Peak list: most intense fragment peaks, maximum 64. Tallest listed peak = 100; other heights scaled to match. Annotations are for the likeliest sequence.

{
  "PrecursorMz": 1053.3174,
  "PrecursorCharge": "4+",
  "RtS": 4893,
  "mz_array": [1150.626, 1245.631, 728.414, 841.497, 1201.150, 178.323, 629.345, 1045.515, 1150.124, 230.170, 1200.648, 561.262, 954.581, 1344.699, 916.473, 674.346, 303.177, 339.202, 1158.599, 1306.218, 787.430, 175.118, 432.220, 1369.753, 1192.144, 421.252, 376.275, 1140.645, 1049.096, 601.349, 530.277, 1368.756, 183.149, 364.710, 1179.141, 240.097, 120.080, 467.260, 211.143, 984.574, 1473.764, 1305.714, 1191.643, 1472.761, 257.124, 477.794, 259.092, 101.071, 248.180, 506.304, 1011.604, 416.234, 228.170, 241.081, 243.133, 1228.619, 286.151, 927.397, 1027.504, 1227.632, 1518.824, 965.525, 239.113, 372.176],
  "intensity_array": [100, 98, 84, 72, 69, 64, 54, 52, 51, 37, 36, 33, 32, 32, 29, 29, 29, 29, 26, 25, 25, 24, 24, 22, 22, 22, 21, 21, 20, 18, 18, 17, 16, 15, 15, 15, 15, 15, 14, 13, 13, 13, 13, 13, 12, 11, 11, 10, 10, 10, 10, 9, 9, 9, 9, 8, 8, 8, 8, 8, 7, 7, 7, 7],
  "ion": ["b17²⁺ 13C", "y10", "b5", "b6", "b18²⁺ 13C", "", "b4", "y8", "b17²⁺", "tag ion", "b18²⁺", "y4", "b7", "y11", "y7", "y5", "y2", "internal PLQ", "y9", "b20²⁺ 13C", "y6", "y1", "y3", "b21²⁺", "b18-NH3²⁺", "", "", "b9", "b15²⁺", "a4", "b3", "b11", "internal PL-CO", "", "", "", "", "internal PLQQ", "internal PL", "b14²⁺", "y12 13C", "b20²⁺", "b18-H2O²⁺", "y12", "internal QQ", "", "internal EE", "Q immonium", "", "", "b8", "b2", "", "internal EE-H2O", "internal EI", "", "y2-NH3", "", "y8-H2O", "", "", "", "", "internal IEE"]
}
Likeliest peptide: (tmt)-GENVVLLGEIDLEK(tmt)ESDTPLQQVSIEEILEEQR (prob. 99%)
Monoisotopic mass: 4209.2310 Da
Precursor error: +2.3 ppm
Explained intensity: 84%
Backbone bonds with an ion: 26 of 32
Organism: Mus musculus

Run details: The sample under study is from Mus musculus. Experimental condition: strain: C57BL/6J; material: quadriceps muscle; extract: TiO2 phosphopeptide enrichment (acetyl-lysine flow-through); sex: female; mixed groups: young, aged, aged + Corylin, pooled reference. Protease for the digest: trypsin. Source instrument: Orbitrap Fusion Lumos.